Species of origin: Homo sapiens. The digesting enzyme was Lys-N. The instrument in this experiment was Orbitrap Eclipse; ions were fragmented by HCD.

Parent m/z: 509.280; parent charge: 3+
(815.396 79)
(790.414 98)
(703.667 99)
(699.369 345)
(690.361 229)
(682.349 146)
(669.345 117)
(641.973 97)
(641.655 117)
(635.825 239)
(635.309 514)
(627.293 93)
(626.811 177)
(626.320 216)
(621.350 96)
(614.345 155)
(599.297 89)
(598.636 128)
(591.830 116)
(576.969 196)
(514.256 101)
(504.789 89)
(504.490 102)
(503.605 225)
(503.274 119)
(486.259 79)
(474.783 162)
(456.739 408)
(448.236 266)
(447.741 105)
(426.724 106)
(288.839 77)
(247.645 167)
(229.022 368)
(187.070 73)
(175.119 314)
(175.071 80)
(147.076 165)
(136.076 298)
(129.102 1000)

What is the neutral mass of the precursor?
The neutral mass is 1524.818 Da, from (m/z − 1.00728) × 3.

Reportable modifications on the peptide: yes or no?
No.

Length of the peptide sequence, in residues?
It has 11 residues.

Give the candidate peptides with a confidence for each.
KKLEDFRDYRR (high)

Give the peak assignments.
129.102 → b2(2+)
136.076 → imm(Y)
175.119 → y1
247.645 → y3(2+)
447.741 → y6-H2O(2+)
448.236 → y6-NH3(2+)
456.739 → y6(2+)
486.259 → int KLED
503.274 → p-H2O(3+)
503.605 → p-NH3(3+)
514.256 → y7(2+)
614.345 → b5
626.320 → y9-H2O(2+)
626.811 → y9-NH3(2+)
635.309 → y9(2+)
690.361 → y10-H2O(2+)
699.369 → y10(2+)

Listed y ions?
y1, y3, y6, y7, y9 and y10.